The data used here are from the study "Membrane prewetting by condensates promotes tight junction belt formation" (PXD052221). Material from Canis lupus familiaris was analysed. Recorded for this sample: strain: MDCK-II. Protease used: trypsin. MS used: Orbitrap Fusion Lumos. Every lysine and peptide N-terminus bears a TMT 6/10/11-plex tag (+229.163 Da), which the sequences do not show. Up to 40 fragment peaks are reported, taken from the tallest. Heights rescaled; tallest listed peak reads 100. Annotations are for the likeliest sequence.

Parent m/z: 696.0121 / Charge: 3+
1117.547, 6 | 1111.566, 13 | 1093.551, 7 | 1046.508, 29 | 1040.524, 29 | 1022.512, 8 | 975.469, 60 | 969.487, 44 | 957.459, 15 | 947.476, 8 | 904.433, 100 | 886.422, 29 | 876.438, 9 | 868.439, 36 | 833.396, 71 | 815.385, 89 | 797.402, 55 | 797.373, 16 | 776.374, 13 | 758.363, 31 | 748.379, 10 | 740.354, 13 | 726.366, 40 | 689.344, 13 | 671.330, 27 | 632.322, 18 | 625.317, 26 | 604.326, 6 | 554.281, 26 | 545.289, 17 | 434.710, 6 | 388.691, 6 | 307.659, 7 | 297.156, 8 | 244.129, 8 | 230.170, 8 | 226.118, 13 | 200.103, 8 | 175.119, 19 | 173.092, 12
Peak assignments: 175.119 y1, 554.281 y5, 625.317 y6, 726.366 y7, 797.402 y8, 868.439 y9, 969.487 y10, 1040.524 y11, 1111.566 y12, 545.289 b5, 632.322 b6, 689.344 b7, 776.374 b8, 833.396 b9, 904.433 b10, 975.469 b11, 1046.508 b12, 1117.547 b13, 1022.512 y11-H2O, 1093.551 y12-H2O, 671.330 b7-H2O, 758.363 b8-H2O, 815.385 b9-H2O, 886.422 b10-H2O, 957.459 b11-H2O, 604.326 a6, 748.379 a8, 876.438 a10, 947.476 a11, 173.092 internal AT, 200.103 internal GAA, 226.118 internal AAT-H2O, 244.129 internal AAT, 230.170 intact tag
Putative peptide: GGSGGSGSGAAAATAATAGGQHR
Match probability: 99%
Mods: only the fixed ones
Elemental formula: C79[13C]4H137N30[15N]O32
Calculated mass: 2085.0150 Da
Mass error: -0.3 ppm
Backbone bonds with an ion: 15 of 22
Order taken from the database: G1-G5, G19-H22